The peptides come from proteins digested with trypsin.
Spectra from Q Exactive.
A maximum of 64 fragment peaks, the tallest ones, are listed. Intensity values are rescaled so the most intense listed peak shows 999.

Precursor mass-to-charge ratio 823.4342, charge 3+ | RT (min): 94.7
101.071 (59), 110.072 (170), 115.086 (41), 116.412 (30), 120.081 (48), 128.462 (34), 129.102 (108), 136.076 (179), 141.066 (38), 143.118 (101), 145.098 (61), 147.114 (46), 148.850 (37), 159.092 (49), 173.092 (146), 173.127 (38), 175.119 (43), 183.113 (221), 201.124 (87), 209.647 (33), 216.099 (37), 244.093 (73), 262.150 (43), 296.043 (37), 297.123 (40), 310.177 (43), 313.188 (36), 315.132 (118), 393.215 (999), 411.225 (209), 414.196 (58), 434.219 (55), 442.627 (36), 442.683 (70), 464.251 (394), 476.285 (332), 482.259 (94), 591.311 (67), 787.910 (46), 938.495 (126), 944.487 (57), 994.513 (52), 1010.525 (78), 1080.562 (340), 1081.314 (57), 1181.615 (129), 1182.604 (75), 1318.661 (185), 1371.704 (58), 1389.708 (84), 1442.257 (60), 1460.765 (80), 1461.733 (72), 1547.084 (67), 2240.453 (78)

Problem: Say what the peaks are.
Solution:
- 101.071: Q immonium
- 110.072: H immonium
- 136.076: Y immonium
- 145.098: internal TA-CO
- 173.092: internal TA
- 173.127: internal VT-CO
- 183.113: a2
- 201.124: internal VT
- 244.093: internal ADG
- 262.150: y2
- 310.177: b3
- 313.188: internal GAIA
- 315.132: internal ADGA
- 393.215: b4-H2O
- 411.225: b4
- 464.251: b5-H2O
- 476.285: y4
- 482.259: b5
- 591.311: y5
- 938.495: y8
- 944.487: y19 2+
- 1080.562: y10
- 1181.615: y11
- 1318.661: y12
- 1371.704: b15-NH3
- 1389.708: y13
- 1460.765: y14

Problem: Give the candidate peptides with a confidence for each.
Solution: [Gln->pyro-Glu]-QVVTAVADGAIAAHTAAAYIDTLRS [high, 99%]